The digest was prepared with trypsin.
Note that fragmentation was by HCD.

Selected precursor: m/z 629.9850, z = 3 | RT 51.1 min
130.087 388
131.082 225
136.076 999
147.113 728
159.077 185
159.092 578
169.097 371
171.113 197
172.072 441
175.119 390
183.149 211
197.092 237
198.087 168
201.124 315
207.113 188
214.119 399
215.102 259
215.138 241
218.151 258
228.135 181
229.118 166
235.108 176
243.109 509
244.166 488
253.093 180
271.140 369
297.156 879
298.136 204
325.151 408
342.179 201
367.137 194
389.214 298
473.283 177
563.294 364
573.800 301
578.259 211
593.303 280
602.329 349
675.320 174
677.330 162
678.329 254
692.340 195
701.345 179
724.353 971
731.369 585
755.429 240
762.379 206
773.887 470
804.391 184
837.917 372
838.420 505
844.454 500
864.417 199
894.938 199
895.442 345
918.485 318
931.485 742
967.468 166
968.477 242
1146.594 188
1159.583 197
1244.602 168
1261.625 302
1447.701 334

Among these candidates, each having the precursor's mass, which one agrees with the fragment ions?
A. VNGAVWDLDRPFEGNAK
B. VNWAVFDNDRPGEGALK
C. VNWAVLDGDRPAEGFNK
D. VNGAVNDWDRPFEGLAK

A

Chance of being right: 99%
Identified fragments:
ion	m/z
y1	147.11
y2	218.15
y4	389.21
y7	762.38
y8	918.49
y10	1146.59
y10^2+	573.80
y11	1261.63
y12	1447.70
y12^2+	724.35
y13^2+	773.89
y15^2+	837.92
y16^2+	894.94
b2	214.12
b3	271.14
b4	342.18
y1-NH3	130.09
y2-NH3	201.12
y11-NH3	1244.60
b2-NH3	197.09
b4-NH3	325.15
b12-NH3^2+	677.33
int AV	171.11
int NG	172.07
int GAV	228.14
int DL	229.12
int NGA	243.11
immonium W	159.09
y15^2+ isotope	838.42
y16^2+ isotope	895.44